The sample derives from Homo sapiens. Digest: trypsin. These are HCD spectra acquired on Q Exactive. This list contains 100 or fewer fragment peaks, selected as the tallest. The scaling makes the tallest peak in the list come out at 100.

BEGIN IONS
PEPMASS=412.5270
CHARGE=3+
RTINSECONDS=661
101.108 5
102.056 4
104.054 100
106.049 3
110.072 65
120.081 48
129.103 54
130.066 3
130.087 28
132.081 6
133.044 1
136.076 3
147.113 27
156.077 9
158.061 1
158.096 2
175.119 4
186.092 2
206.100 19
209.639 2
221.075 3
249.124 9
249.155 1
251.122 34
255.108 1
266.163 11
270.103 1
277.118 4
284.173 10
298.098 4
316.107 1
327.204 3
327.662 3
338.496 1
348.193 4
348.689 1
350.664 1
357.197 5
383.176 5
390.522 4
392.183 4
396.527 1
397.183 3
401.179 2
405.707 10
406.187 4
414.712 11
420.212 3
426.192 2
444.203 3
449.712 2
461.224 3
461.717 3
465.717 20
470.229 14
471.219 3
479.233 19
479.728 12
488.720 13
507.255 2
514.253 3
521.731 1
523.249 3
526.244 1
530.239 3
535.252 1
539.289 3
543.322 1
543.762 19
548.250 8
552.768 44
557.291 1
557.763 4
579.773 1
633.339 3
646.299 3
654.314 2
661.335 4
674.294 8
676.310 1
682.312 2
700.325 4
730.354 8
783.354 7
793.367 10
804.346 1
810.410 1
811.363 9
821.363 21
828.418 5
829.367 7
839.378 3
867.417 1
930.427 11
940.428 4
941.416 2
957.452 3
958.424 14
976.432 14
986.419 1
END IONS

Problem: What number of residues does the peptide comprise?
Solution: Number of residues: 9.

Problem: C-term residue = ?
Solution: Lysine [K].

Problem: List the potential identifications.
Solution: MFEDRLC[Carbamidomethyl]HK
Certainty: 99%

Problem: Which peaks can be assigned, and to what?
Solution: 147.11: y(1) +K; 284.17: y(2) +H; 444.20: y(3) +C[Carbamidomethyl]; 557.29: y(4) +L; 357.20: y(5)²⁺ +R; 828.42: y(6) +D; 414.71: y(6)²⁺; 957.45: y(7) +E; 479.23: y(7)²⁺; 552.77: y(8)²⁺ +F; 129.10: y(1)-H2O; 130.09: y(1)-NH3; 266.16: y(2)-H2O; 426.19: y(3)-H2O; 348.69: y(5)-NH3²⁺; 810.41: y(6)-H2O; 405.71: y(6)-H2O²⁺; 940.43: y(7)-NH3; 470.23: y(7)-H2O²⁺; 543.76: y(8)-H2O²⁺; 251.12: a(2); 249.12: FE-CO internal; 270.10: C[Carbamidomethyl]H-CO internal; 277.12: FE internal; 298.10: C[Carbamidomethyl]H internal; 401.18: EDR internal; 548.25: FEDR internal; 101.11: imm(K); 102.06: imm(E); 104.05: imm(M); 110.07: imm(H); 120.08: imm(F); 133.04: imm(C(cam))

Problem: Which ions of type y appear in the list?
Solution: y1, y2, y3, y4, y5, y6, y7 and y8.